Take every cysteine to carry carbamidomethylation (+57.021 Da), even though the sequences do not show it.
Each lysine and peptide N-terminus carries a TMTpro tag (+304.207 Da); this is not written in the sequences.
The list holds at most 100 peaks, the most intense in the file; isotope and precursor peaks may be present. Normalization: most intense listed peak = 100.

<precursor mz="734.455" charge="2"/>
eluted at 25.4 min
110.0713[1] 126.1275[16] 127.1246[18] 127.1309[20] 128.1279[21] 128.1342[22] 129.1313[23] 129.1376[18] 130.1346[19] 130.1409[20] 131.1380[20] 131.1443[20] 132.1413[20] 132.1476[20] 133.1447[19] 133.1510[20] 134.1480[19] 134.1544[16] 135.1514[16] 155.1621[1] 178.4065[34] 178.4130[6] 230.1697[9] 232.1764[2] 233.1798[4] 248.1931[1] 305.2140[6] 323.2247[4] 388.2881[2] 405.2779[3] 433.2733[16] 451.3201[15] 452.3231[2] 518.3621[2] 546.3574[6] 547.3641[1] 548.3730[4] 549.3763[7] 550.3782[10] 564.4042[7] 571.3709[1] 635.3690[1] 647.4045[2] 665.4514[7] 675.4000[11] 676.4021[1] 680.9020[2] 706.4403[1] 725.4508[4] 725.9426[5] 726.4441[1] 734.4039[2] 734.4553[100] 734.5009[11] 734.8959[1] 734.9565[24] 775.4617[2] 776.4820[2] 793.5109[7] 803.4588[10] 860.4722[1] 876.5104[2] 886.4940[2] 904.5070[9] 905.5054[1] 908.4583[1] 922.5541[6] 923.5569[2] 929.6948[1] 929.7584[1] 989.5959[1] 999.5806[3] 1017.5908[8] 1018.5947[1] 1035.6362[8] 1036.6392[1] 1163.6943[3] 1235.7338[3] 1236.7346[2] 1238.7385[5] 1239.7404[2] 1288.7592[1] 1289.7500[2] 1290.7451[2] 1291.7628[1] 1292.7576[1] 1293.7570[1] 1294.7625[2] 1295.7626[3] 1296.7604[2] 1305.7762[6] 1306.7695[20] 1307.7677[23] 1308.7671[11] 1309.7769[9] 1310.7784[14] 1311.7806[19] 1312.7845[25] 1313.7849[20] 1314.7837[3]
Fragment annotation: 451.3201 -> y1; 564.4042 -> y2; 665.4514 -> y3; 793.5109 -> y4; 922.5541 -> y5; 1035.6362 -> y6; 433.2733 -> b1; 546.3574 -> b2; 675.4000 -> b3; 803.4588 -> b4; 904.5070 -> b5; 1017.5908 -> b6; 776.4820 -> y4-NH3; 886.4940 -> b5-H2O; 999.5806 -> b6-H2O; 405.2779 -> a1; 518.3621 -> a2; 647.4045 -> a3; 775.4617 -> a4; 876.5104 -> a5; 989.5959 -> a6; 725.4508 -> precursor-H2O²⁺; 725.9426 -> precursor-NH3²⁺; 734.4553 -> precursor²⁺; 305.2140 -> tag ion; 126.1275 -> tag reporter; 127.1246 -> tag reporter; 127.1309 -> tag reporter; 128.1279 -> tag reporter; 128.1342 -> tag reporter; 129.1313 -> tag reporter; 129.1376 -> tag reporter; 130.1346 -> tag reporter; 130.1409 -> tag reporter; 131.1380 -> tag reporter; 131.1443 -> tag reporter; 132.1413 -> tag reporter; 132.1476 -> tag reporter; 133.1447 -> tag reporter; 133.1510 -> tag reporter; 134.1480 -> tag reporter; 134.1544 -> tag reporter; 135.1514 -> tag reporter; 452.3231 -> y1 M+1; 547.3641 -> b2 M+1; 676.4021 -> b3 M+1; 726.4441 -> precursor-NH3²⁺ M+1; 734.9565 -> precursor²⁺ M+1; 905.5054 -> b5 M+1; 923.5569 -> y5 M+1; 1018.5947 -> b6 M+1; 1036.6392 -> y6 M+1
Best candidate: QLEQTLK 0.99
Chemical formula: C53[13C]14H116N12[15N]4O19; Calculated monoisotopic mass: 1466.8954 Da; Cleavages seen: 6 of 6; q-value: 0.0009; Source protein: Arfaptin-1 (ARFIP1, P53367); Location: 347-353; Organism: Homo sapiens; Observed mass: 1466.895 Da; Order not fixed by the main ion series: none

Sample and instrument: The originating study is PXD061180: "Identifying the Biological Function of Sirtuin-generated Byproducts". In terms of species, the sample is from Homo sapiens. Recorded for this sample: strain: HCT116; material: cell lysate; extract: soluble fraction after 48-58 °C heat gradient; multiplexed treatments: water control, O-acetyl-ADP-ribose, ADP-ribose, nicotinamide, NAD, AMP (1 mM each). The enzyme used for digestion was trypsin. Instrument: Orbitrap Fusion Lumos (fragmentation by HCD).